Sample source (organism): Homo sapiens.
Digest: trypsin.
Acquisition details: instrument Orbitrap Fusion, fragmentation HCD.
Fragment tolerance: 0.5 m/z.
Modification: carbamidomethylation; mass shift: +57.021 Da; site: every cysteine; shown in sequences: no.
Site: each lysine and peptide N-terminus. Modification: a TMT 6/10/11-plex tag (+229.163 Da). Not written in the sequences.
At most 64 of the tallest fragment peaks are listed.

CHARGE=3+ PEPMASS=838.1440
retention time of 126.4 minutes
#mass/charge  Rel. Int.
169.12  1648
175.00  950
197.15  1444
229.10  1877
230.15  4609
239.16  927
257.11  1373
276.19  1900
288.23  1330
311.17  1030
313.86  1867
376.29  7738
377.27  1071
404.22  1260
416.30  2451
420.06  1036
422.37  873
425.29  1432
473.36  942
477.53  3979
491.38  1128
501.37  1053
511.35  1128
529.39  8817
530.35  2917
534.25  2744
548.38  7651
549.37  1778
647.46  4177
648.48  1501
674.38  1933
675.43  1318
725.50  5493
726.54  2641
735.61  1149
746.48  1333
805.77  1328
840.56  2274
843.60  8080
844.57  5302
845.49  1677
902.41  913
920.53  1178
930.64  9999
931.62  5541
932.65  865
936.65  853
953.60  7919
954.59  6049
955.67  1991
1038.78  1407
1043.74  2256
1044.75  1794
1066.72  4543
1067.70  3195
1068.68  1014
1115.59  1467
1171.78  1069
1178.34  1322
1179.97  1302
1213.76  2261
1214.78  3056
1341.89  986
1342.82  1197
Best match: EGLPVNNIFQQISPVVGDK (confidence 99%)
Theoretical neutral mass: 2511.4103 Da | Precursor error: -0.0 ppm | Explained intensity: 70% | Cleavages seen: 16 of 18 | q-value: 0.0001 | Measured neutral mass: 2511.410 Da
Peak labels:
- 376.29: y1
- 491.38: y2
- 548.38: y3
- 647.46: y4
- 746.48: y5
- 843.60: y6
- 422.37: y6(2+)
- 930.64: y7
- 1043.74: y8
- 1171.78: y9
- 416.30: b2
- 529.39: b3
- 313.86: b4(2+)
- 725.50: b5
- 953.60: b7
- 477.53: b7(2+)
- 1066.72: b8
- 1213.76: b9
- 1341.89: b10
- 735.61: b11(2+)
- 473.36: y2-H2O
- 511.35: b3-H2O
- 936.65: b7-NH3
- 501.37: a3
- 377.27: y1 M+1
- 549.37: y3 M+1
- 648.48: y4 M+1
- 726.54: b5 M+1
- 844.57: y6 M+1
- 931.62: y7 M+1
- 954.59: b7 M+1
- 1044.75: y8 M+1
- 1067.70: b8 M+1